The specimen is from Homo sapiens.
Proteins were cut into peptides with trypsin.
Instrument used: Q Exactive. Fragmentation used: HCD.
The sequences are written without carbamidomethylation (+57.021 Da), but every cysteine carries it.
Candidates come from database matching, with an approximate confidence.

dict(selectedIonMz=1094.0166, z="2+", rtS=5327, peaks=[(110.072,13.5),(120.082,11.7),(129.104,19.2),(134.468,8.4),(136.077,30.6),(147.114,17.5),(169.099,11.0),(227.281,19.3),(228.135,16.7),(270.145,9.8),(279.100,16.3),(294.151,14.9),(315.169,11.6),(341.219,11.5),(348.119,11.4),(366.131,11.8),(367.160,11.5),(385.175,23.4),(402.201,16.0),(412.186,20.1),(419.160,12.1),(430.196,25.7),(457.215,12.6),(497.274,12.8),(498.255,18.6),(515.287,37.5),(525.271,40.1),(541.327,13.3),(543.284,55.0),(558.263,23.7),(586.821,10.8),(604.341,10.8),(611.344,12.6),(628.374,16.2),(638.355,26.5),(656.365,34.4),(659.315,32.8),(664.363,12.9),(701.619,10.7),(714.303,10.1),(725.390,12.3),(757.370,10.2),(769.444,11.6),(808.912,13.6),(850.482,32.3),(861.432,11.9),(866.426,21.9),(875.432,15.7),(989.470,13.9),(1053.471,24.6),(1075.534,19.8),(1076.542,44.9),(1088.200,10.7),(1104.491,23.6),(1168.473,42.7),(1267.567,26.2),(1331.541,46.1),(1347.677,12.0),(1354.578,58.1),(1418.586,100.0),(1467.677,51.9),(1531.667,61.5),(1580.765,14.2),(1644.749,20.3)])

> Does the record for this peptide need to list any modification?
Yes, as follows: oxidation on M19.

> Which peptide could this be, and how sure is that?
* LSDGGLLLSYDGSSYTTYM[Oxidation]K: 99%

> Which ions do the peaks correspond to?
* 129.104 = y1-H2O
* 136.077 = imm(Y)
* 147.114 = y1
* 228.135 = internal GGL
* 279.100 = internal YD
* 294.151 = y2
* 341.219 = internal GGLL
* 348.119 = internal SYD-H2O
* 366.131 = internal SYD
* 402.201 = a5
* 412.186 = b5-H2O
* 430.196 = b5
* 457.215 = y3
* 515.287 = a6
* 525.271 = b6-H2O
* 543.284 = b6
* 558.263 = y4
* 628.374 = a7
* 638.355 = b7-H2O
* 656.365 = b7
* 659.315 = y5
* 769.444 = b8
* 989.470 = y9-CH4SO
* 1053.471 = y9
* 1104.491 = y10-CH4SO
* 1168.473 = y10
* 1331.541 = y11
* 1347.677 = b14-H2O
* 1418.586 = y12
* 1467.677 = y13-CH4SO
* 1531.667 = y13
* 1580.765 = y14-CH4SO
* 1644.749 = y14

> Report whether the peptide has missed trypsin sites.
Zero missed sites.

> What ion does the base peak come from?
The peak at m/z 1418.586 belongs to y12, i.e. the last 12 residues (SYDGSSYTTYMK), charge 1+.

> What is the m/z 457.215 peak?
Peak m/z 457.215 -> y3: the last 3 residues (YMK), charge 1+.